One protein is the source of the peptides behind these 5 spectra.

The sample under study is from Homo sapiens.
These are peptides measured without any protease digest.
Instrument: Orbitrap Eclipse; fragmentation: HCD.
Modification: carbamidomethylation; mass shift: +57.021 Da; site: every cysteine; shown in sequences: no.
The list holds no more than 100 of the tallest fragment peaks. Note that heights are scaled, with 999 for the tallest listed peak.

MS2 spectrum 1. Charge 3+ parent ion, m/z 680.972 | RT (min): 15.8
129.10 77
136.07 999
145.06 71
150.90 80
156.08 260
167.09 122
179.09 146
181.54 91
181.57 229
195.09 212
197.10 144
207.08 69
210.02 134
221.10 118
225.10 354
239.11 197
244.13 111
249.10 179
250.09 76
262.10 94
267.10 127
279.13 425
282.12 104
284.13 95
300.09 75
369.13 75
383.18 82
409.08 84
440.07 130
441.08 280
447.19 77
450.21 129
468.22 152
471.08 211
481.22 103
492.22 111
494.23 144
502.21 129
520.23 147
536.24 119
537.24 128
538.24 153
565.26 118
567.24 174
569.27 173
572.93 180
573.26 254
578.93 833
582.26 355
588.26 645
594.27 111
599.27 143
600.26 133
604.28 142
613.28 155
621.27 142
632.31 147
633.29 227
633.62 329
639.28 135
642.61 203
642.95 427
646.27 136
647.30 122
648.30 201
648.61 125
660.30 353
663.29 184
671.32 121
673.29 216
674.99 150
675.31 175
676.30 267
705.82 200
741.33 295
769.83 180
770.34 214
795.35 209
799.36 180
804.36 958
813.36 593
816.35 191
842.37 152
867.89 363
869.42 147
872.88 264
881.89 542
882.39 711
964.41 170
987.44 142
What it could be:
1. SGVSHTHSGHTHGQAGSHYP, 99%
Fragment assignments:
136.07 → Imm-Y
145.06 → b2
244.13 → b3
279.13 → y2
450.21 → b5-18
468.22 → b5
494.23 → b10(2+)
569.27 → b6
604.28 → b12-18(2+)
613.28 → b12(2+)
675.31 → p-17(3+)
705.82 → b14(2+)
741.33 → b15(2+)
769.83 → b16(2+)
770.34 → b16(2+) iso1
804.36 → b17-18(2+)
813.36 → b17(2+)
816.35 → y8
872.88 → b18-18(2+)
881.89 → b18(2+)
882.39 → b18(2+) iso1
987.44 → b10

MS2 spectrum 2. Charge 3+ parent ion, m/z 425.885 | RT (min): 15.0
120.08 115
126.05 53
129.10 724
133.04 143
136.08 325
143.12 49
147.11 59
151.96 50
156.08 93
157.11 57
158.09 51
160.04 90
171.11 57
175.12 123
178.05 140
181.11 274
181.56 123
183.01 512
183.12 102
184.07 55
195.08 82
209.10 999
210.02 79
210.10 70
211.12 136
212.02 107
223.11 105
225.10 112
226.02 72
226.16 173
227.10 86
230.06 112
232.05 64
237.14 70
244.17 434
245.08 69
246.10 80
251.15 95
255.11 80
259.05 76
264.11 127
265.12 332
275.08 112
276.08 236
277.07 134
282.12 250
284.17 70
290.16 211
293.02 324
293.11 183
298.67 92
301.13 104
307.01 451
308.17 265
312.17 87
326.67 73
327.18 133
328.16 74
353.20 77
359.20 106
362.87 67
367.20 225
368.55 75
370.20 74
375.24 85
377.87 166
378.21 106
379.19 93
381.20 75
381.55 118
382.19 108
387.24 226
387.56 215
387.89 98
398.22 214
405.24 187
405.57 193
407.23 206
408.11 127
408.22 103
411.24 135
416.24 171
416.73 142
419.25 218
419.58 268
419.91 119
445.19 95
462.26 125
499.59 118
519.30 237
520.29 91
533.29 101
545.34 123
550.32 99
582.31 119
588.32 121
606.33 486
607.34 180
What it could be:
1. GSHYPKSGSTVR, 99%
Fragment assignments:
136.08 → Imm-Y
158.09 → y1-17
175.12 → y1
264.11 → b3-18
282.12 → b3
326.67 → b6-18(2+)
359.20 → y7-17(2+)
375.24 → y3
377.87 → y10(3+)
379.19 → b7(2+)
407.23 → y8-18(2+)
416.24 → y8(2+)
445.19 → b4
462.26 → y4
519.30 → y5
588.32 → y6-18
606.33 → y6

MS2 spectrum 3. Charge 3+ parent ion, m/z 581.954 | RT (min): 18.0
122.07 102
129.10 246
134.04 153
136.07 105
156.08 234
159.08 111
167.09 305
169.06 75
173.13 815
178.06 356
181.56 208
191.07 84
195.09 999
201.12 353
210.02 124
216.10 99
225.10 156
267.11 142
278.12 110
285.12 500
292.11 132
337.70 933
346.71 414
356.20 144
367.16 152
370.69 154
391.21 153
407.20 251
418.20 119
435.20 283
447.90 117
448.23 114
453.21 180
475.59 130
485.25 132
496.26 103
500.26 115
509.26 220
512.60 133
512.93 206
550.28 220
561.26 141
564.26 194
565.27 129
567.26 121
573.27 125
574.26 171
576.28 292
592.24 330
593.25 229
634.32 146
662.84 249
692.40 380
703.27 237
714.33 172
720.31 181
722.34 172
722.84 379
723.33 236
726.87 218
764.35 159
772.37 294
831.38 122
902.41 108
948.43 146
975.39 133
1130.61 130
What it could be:
1. SIVHERHGTIHGQTGD, 99%
Fragment assignments:
134.04 → y1
173.13 → a2
191.07 → y2
201.12 → b2
292.11 → y3
500.26 → b9-18(2+)
509.26 → b9(2+)
576.28 → p-17(3+)
662.84 → b12(2+)
714.33 → y13-17(2+)
722.84 → y13(2+)
726.87 → b13(2+)
772.37 → y14(2+)
1130.61 → b10

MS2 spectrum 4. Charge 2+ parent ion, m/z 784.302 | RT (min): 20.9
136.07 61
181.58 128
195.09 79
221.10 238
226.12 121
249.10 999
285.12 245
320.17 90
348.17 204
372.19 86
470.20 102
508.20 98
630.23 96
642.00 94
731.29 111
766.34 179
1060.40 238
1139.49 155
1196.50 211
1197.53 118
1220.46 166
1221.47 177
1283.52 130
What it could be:
1. [Gln->pyro-Glu]-QHVCGSGQTCGQHE, 99%
Fragment assignments:
221.10 → a2
249.10 → b2
285.12 → y2
320.17 → a3
348.17 → b3
470.20 → y4
508.20 → b4
630.23 → y5
731.29 → y6
1060.40 → y10
1220.46 → y11
1221.47 → y11 iso1

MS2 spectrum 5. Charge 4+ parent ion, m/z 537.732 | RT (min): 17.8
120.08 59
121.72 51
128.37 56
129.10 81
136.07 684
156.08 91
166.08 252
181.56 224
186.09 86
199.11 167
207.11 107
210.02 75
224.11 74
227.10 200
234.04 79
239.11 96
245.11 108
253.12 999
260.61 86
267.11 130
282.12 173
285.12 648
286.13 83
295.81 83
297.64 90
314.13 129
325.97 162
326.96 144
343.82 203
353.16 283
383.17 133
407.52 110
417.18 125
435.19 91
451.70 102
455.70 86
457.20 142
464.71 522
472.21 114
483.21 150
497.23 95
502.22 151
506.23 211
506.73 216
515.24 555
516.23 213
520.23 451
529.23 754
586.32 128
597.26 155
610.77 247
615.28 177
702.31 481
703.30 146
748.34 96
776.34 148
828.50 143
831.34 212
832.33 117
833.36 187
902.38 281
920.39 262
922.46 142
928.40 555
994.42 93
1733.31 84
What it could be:
1. SGHTHGQAGSHYPESGSSVHE, 99%
Fragment assignments:
136.07 → Imm-Y
186.09 → int(GQ)
199.11 → int(PE-28)
227.10 → int(PE)
239.11 → int(HT)
260.61 → b5(2+)
267.11 → y2-18
282.12 → b3
285.12 → y2
314.13 → int(PES)
353.16 → b7(2+)
383.17 → b4
407.52 → b12(3+)
417.18 → b9(2+)
451.70 → b10-18(2+)
455.70 → y9-18(2+)
464.71 → y9(2+)
502.22 → b5-18
520.23 → b5
529.23 → b11(2+)
597.26 → y6-18
610.77 → b12(2+)
615.28 → y6
702.31 → y7
776.34 → b8
831.34 → y8
833.36 → b9
902.38 → b10-18
920.39 → b10
928.40 → y9

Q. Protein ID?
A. Filaggrin-2 (FLG2, Q5D862).